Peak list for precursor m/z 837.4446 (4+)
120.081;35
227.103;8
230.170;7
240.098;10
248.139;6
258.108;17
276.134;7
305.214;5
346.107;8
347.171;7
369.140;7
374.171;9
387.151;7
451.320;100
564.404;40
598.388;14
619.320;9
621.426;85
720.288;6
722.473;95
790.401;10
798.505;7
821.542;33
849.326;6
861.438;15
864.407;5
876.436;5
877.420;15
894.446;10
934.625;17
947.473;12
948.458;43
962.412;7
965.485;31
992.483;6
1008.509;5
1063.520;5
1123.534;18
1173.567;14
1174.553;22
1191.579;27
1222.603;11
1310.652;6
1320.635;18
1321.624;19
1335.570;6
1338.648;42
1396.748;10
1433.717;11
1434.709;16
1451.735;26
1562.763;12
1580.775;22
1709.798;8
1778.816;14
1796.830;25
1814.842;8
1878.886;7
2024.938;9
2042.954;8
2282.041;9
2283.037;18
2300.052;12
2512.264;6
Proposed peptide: QFAPIHAEAPEFIEM(ox)SVEQEILVTGIK(tmtpro) (almost certain, 99%)
Calculated monoisotopic mass: 3345.7491 Da
Precursor mass error: +0.1 ppm
Share of listed intensity explained: 85%
Backbone bonds with an ion: 18 of 26
Stretches of unproven order: Q1-F2, P4-E8, P10-E11, V17-E18, Q19-E20
Marked peaks: 120.081 -> immonium F, 227.103 -> internal PE, 240.098 -> internal EQ-H2O, 248.139 -> a2, 258.108 -> internal EQ, 276.134 -> b2, 305.214 -> intact tag, 347.171 -> b3, 369.140 -> internal EQE-H2O, 374.171 -> internal PEF, 387.151 -> internal EQE, 451.320 -> y1, 564.404 -> y2, 619.320 -> internal PIHAEA, 621.426 -> y3, 722.473 -> y4, 821.542 -> y5, 864.407 -> b15++, 876.436 -> b8-H2O, 877.420 -> b8-NH3, 894.446 -> b8, 934.625 -> y6, 947.473 -> b9-H2O, 948.458 -> b9-NH3, 965.485 -> b9, 1173.567 -> b11-H2O, 1174.553 -> b11-NH3, 1191.579 -> b11, 1310.652 -> a12, 1320.635 -> b12-H2O, 1321.624 -> b12-NH3, 1338.648 -> b12, 1433.717 -> b13-H2O, 1434.709 -> b13-NH3, 1451.735 -> b13, 1562.763 -> b14-H2O, 1580.775 -> b14, 1709.798 -> b15-H2O, 1796.830 -> b16-H2O, 1814.842 -> b16, 2024.938 -> b18-H2O, 2042.954 -> b18, 2282.041 -> b20-H2O, 2283.037 -> b20-NH3, 2300.052 -> b20

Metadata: Organism: Rattus norvegicus. Recorded for this sample: material: hippocampus; time: young adult (8 weeks old at start); tmt mix: ethanol gavage and water gavage rats; fraction: 18. Peptides were produced with trypsin as the protease. Analysis was carried out on Q Exactive HF.